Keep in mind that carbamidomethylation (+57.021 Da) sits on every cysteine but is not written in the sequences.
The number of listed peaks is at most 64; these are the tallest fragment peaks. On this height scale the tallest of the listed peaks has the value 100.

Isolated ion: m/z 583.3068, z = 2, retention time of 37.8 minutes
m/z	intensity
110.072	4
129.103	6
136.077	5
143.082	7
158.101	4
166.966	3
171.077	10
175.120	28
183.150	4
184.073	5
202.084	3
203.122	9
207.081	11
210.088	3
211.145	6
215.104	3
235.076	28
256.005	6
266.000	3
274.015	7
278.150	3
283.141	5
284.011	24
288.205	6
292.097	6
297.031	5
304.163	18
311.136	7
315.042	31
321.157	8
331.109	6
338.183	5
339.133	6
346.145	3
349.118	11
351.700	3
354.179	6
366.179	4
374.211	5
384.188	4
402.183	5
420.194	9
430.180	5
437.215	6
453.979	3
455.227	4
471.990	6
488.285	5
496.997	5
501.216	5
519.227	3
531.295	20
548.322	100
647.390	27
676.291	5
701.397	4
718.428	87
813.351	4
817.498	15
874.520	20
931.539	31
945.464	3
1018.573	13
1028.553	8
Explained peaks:
175.120 y1
338.183 y2
548.322 y4
647.390 y5
718.428 y6
817.498 y7
874.520 y8
931.539 y9
1018.573 y10
235.076 b2
292.097 b3
349.118 b4
519.227 b6
321.157 y2-NH3
531.295 y4-NH3
701.397 y6-NH3
171.077 b2-CH4SO
331.109 b4-H2O
384.188 b5-CH4SO
430.180 b5-H2O
455.227 b6-CH4SO
501.216 b6-H2O
207.081 a2
183.150 int. PL-CO
184.073 int. SGG-H2O
202.084 int. SGG
211.145 int. PL
374.211 int. PLY
136.077 imm Y
Possible peptides:
1. M[+15.9949]SGGVAVPLYR: confident
Modifications: oxidation on M1; Formula: C51H84N14O15S; Calculated monoisotopic mass: 1164.5961 Da; Precursor mass error: +2.5 ppm; Protein: Malonate--CoA ligase ACSF3, mitochondrial (ACSF3, Q4G176); Position in protein: 117-127; Taxon: Homo sapiens; Measured neutral mass: 1164.599 Da; Order not fixed by the main ion series: P8-L9

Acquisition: Derived from Homo sapiens. Fragment ions were generated by HCD.